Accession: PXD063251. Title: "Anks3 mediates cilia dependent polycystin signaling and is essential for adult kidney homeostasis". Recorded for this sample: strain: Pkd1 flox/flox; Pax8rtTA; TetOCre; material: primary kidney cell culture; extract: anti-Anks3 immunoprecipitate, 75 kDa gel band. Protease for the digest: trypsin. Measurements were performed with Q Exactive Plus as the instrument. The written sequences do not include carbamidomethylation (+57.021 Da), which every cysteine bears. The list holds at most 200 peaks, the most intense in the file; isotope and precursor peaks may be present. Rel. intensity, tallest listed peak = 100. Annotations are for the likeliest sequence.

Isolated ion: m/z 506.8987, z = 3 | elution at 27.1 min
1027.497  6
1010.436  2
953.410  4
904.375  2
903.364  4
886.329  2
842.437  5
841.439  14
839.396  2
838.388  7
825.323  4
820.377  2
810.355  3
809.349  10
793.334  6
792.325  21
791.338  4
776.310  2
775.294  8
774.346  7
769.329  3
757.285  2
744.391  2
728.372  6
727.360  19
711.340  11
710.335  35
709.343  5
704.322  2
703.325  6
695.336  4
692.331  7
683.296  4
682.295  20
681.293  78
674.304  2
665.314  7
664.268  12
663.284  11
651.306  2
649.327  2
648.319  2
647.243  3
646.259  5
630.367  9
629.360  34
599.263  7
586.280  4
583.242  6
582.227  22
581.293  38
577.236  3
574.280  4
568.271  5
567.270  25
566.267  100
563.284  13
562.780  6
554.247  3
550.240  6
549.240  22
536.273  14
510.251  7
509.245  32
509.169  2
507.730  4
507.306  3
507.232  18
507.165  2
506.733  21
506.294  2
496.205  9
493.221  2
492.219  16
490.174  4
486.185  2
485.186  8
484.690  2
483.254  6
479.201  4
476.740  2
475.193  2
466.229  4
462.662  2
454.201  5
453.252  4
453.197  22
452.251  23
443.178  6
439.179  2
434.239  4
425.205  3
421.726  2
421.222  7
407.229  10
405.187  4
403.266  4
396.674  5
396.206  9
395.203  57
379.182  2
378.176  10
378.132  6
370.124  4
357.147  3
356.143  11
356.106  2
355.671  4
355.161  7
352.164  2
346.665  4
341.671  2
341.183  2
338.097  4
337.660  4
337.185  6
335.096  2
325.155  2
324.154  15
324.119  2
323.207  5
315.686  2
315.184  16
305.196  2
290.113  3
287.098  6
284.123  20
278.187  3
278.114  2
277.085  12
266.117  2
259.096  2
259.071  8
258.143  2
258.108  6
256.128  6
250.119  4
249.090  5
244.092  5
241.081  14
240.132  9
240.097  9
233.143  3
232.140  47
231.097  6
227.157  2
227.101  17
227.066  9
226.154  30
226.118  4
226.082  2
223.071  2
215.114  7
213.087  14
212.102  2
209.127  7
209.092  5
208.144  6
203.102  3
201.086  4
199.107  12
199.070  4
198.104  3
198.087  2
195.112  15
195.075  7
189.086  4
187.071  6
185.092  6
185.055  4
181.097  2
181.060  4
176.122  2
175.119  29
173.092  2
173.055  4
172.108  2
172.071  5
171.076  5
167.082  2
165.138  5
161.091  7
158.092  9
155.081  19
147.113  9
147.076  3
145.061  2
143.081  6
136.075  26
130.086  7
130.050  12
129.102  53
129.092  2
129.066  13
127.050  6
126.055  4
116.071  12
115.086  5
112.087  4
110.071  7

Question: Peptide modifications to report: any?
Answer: No, none to report.

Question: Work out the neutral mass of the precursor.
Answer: A neutral mass of 1517.674 Da follows from (m/z − 1.00728) × 3.

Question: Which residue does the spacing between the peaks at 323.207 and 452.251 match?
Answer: A residue mass of 129.043, that of glutamate (E), matches the observed gap of 129.044.

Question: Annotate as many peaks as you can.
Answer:
- 175.119: y1 +R
- 232.140: y2 +G
- 395.203: y3 +Y
- 198.104: y3++
- 509.245: y4 +N
- 566.267: y5 +G
- 681.293: y6 +D
- 809.349: y7 +Q
- 226.154: b2 +KP
- 323.207: b3 +P
- 452.251: b4 +E
- 581.293: b5 +E
- 710.335: b6 +E
- 355.671: b6++
- 838.388: b7 +Q
- 953.410: b8 +D
- 1010.436: b9 +G
- 158.092: y1-NH3
- 215.114: y2-NH3
- 378.176: y3-NH3
- 492.219: y4-NH3
- 549.240: y5-NH3
- 663.284: y6-H2O
- 664.268: y6-NH3
- 791.338: y7-H2O
- 792.325: y7-NH3
- 208.144: b2-H2O
- 209.127: b2-NH3
- 305.196: b3-H2O
- 434.239: b4-H2O
- 563.284: b5-H2O
- 346.665: b6-H2O++
- 820.377: b7-H2O
- 145.061: int DG-CO
- 172.071: int GN
- 173.055: int DG
- 195.112: int PP
- 199.107: int PE-CO
- 209.092: int PE-H2O
- 227.101: int PE
- 240.097: int EQ-H2O
- 244.092: int QD
- 250.119: int NY-CO
- 258.108: int EQ
- 278.114: int NY
- 287.098: int DGN
- 324.154: int PPE
- 356.143: int PEE
- 453.197: int PPEE
- 485.186: int PEEE
- 112.087: immonium R-NH3
- 136.075: immonium Y
- 176.122: y1 M+1
- 227.157: b2 M+1
- 233.143: y2 M+1
- 325.155: int PPE M+1
- 357.147: int PEE M+1
- 379.182: y3-NH3 M+1
- 396.206: y3 M+1
- 453.252: b4 M+1
- 454.201: int PPEE M+1
- 486.185: int PEEE M+1
- 493.221: y4-NH3 M+1
- 510.251: y4 M+1
- 550.240: y5-NH3 M+1
- 567.270: y5 M+1
- 568.271: y5 M+2
- 682.295: y6 M+1
- 683.296: y6 M+2
- 711.340: b6 M+1
- 793.334: y7-NH3 M+1
- 810.355: y7 M+1
- 839.396: b7 M+1

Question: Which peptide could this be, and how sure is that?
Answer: {"KPPEEEQDGNYGR": "99%"}

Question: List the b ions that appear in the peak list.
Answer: b2, b3, b4, b5, b6, b7, b8 and b9.